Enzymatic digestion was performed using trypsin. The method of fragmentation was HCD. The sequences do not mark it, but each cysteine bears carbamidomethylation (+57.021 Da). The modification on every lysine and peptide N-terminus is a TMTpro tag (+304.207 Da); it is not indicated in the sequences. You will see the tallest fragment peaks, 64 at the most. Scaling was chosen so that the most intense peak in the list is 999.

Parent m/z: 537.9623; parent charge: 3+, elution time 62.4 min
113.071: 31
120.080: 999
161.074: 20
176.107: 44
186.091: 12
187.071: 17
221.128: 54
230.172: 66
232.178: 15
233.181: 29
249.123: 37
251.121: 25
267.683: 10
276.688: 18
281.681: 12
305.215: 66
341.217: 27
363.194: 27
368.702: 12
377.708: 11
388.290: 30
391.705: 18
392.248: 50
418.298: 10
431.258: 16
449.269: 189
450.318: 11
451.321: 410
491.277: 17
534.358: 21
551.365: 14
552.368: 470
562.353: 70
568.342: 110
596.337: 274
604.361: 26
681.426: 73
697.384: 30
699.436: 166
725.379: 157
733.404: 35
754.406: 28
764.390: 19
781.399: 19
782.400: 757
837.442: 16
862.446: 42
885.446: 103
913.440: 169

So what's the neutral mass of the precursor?
(m/z − 1.00728) × 3 = 1610.865 Da.

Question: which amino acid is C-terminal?
The residue is lysine (K).

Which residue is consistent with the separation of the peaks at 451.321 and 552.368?
Gap 101.047: threonine (T), residue mass 101.048.

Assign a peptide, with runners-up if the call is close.
SGFEGMFTK
Probability: 0.99

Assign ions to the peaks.
imm F: 120.080
internal EG: 187.071
internal FT-CO: 221.128
internal FT: 249.123
y_2-H2O 2+: 267.683
y_2 2+: 276.688
intact tag: 305.215
y_3-H2O 2+: 341.217
b_1: 392.248
b_2-H2O: 431.258
b_2: 449.269
y_1: 451.321
y_2-H2O: 534.358
y_2: 552.368
a_3: 568.342
b_3: 596.337
y_3-H2O: 681.426
a_4: 697.384
y_3: 699.436
b_4: 725.379
a_5: 754.406
b_5-H2O: 764.390
b_5: 782.400
a_6: 885.446
b_6: 913.440